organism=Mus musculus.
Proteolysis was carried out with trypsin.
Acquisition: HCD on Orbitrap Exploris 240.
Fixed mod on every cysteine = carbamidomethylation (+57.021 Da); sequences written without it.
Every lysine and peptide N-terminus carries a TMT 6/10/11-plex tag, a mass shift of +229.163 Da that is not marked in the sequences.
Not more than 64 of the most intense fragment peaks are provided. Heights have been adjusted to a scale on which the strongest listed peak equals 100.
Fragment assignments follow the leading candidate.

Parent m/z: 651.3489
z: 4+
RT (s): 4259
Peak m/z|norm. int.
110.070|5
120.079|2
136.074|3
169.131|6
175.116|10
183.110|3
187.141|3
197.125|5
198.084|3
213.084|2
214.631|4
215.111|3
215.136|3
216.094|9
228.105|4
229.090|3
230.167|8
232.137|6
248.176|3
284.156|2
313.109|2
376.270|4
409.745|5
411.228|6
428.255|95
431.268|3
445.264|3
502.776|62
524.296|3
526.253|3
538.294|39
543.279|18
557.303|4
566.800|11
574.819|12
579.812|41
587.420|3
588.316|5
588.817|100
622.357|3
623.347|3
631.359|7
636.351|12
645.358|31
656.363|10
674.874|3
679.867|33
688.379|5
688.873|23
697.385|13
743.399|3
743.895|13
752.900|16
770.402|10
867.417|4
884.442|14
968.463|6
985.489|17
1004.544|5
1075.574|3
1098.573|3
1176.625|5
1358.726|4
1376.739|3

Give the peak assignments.
- 588.82: b7^2
- 428.26: y4
- 502.78: b5^2
- 579.81: b7-H2O^2
- 538.29: b6^2
- 679.87: b9-H2O^2
- 645.36: b8^2
- 688.87: b9^2
- 543.28: y5
- 985.49: y9
- 752.90: b10^2
- 884.44: y8
- 743.90: b10-H2O^2
- 636.35: b8-H2O^2
- 175.12: y1
- 770.40: y7
- 656.36: y6
- 216.09: int SQ
- 230.17: intact tag
- 411.23: y4-NH3
- 968.46: y9-NH3
- 232.14: y2
- 169.13: int PV-CO
- 197.13: int PV
- 1004.54: b5
- 1176.63: b7
- 409.75: b3^2
- 867.42: y8-NH3
- 214.63: y4^2
- 1358.73: b9-H2O
- 187.14: int TL-CO
- 1098.57: y10
- 445.26: b4^2
- 215.14: int TL
- 587.42: b1
- 1075.57: b6
- 1376.74: b9
- 215.11: y2-NH3
- 526.25: y5-NH3
- 229.09: int NN
- 198.08: int SQ-H2O
- 213.08: int DP

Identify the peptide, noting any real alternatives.
KACADATLSQITNNIDPVGR
Assignment confidence: 0.99

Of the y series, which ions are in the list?
y1, y2, y4, y5, y6, y7, y8, y9 and y10.